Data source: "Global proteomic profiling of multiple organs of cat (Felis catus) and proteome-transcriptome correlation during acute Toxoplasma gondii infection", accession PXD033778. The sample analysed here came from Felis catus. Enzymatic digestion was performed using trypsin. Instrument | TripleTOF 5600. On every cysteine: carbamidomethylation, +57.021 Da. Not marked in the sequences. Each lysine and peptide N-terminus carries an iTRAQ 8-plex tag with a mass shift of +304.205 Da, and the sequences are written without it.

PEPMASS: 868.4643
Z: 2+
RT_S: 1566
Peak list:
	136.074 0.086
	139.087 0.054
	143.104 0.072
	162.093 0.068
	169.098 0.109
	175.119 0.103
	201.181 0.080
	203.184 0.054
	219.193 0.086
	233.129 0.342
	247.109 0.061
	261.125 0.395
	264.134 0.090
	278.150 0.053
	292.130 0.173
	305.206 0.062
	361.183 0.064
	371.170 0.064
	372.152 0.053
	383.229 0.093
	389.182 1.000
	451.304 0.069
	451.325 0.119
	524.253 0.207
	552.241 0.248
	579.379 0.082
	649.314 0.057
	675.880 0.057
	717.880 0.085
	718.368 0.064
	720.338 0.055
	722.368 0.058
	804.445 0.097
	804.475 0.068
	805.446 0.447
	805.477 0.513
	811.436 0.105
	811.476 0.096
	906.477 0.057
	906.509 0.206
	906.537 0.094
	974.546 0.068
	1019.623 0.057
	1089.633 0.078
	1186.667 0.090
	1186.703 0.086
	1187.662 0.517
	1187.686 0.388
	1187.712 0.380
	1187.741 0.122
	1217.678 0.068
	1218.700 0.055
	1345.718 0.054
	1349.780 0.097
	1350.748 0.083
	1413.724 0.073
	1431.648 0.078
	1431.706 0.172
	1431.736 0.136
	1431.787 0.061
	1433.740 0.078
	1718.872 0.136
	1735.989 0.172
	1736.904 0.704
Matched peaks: 175.119 (y1 +R) | 811.476 (y7) | 974.546 (y8 +Y) | 1431.706 (b11-NH3) | 136.074 (imm Y)
Possible peptides:
#1 SGANQYPSPELIR 70%